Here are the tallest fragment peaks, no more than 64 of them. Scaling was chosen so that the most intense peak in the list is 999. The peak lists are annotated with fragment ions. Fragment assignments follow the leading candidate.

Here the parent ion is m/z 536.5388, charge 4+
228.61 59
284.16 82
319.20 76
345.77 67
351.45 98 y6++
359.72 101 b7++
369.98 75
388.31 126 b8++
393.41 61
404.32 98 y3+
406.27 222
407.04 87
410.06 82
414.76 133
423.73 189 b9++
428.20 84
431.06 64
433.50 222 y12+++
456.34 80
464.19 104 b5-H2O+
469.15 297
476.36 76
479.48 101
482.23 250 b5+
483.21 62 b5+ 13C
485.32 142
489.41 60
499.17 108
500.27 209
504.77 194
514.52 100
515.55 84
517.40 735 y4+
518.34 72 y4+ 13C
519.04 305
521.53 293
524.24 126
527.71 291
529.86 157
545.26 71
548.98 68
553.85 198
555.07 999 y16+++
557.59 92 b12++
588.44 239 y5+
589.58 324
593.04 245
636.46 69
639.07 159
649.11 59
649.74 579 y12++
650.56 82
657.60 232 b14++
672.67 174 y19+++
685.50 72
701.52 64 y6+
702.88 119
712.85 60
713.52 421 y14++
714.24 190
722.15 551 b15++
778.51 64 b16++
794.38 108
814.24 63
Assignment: AGTHDVHGAPLGAEEIALTRK, almost certain
Mods: none; Matched intensity: 49%; Bond coverage: 11 of 20; Source protein: Transketolase (BAE27_14770, A0A1E7YWH2); Position in protein: 256-276; Neutral mass: 2142.126 Da

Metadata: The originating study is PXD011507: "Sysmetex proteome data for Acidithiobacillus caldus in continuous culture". The sample is from Acidithiobacillus caldus. The sample: strain: DSM 8584; genome: GCF_000175575.2; setting: axenic continuous culture, 38 °C; medium: Mackintosh basal salt medium with 5 mM potassium tetrathionate, pH 2.0. The digestion used trypsin. MS/MS on LTQ Orbitrap Elite, fragmentation by CID. Fragment m/z values are accurate only to about 0.5.